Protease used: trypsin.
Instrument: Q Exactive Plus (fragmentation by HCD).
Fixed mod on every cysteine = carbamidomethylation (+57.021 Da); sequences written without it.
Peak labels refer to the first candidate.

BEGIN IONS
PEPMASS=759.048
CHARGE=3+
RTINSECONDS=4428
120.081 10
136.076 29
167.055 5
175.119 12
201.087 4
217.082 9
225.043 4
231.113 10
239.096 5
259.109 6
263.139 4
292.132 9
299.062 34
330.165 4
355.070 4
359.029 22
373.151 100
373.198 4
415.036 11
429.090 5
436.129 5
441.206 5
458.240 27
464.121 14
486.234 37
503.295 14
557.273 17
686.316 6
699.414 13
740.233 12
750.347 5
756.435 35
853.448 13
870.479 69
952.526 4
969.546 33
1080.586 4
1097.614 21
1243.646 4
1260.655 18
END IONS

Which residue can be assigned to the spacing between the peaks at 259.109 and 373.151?
Spacing 114.042 -> asparagine (N), residue mass 114.043.

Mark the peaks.
373.151 b3, 870.479 y8, 486.234 b4, 756.435 y7, 969.546 y9, 136.076 imm(Y), 458.240 a4, 1097.614 y10, 503.295 y4, 699.414 y6, 853.448 y8-NH3, 175.119 y1, 120.081 imm(F), 231.113 a2, 292.132 int. YQ, 259.109 b2, 952.526 y9-NH3, 1080.586 y10-NH3, 1243.646 y11-NH3

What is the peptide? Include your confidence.
[-17.0265]-QFNLGETELYQVNGPVNLTR [firm, 99%]